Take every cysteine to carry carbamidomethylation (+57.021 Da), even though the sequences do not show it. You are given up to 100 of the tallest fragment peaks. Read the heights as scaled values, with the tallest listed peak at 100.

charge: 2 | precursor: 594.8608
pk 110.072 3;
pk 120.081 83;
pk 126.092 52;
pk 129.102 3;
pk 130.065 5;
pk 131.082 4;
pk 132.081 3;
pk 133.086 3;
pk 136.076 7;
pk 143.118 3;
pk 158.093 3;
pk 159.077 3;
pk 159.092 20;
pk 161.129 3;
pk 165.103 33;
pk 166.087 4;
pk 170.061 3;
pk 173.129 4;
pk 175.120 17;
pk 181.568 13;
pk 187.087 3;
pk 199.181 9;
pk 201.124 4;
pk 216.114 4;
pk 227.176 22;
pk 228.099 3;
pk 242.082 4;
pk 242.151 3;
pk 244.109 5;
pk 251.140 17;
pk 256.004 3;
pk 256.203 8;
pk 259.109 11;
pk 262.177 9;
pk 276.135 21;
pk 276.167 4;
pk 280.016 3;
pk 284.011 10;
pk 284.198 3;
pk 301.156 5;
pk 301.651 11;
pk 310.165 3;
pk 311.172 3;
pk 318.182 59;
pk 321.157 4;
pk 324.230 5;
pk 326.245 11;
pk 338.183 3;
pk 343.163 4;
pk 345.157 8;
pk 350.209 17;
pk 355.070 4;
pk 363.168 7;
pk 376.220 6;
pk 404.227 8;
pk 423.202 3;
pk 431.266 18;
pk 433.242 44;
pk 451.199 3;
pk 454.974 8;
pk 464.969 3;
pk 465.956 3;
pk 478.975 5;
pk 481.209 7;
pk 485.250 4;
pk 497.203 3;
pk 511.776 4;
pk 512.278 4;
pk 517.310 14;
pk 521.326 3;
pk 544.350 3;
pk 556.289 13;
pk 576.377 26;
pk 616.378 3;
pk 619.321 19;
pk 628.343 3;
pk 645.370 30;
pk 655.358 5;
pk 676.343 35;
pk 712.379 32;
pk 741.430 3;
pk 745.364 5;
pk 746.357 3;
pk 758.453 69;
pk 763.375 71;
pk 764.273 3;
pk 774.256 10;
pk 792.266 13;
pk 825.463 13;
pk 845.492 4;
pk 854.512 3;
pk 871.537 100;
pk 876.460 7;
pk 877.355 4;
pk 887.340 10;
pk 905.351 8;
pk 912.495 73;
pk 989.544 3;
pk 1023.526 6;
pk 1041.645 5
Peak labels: 175.120 [y1]; 276.167 [y2]; 404.227 [y3]; 517.310 [y4]; 645.370 [y5]; 758.453 [y6]; 871.537 [y7]; 1041.645 [y8]; 521.326 [y8²⁺]; 318.182 [b2]; 431.266 [b3]; 544.350 [b4]; 158.093 [y1-NH3]; 628.343 [y5-NH3]; 741.430 [y6-NH3]; 854.512 [y7-NH3]; 301.156 [b2-NH3]; 120.081 [Imm-F]; 126.092 [Imm-K(ac)-NH3]; 143.118 [Imm-K(ac)]
Leading candidate: FK(ac)ILQIQTR
Confidence: 0.99
Elemental formula: C55H93N15O14; Mass error: +3.7 ppm; Explained intensity: 38%; Bond coverage: 8 of 8; Protein: ATPase histone chaperone YTA7 (YTA7, P40340); Protein's organism: Saccharomyces cerevisiae; Neutral mass: 1187.707 Da; Order taken from the database: none

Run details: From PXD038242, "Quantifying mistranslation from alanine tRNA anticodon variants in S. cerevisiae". The sample originates from Saccharomyces cerevisiae. The protein sample was treated with trypsin for digestion. Acquisition details: instrument Orbitrap Eclipse, fragmentation HCD.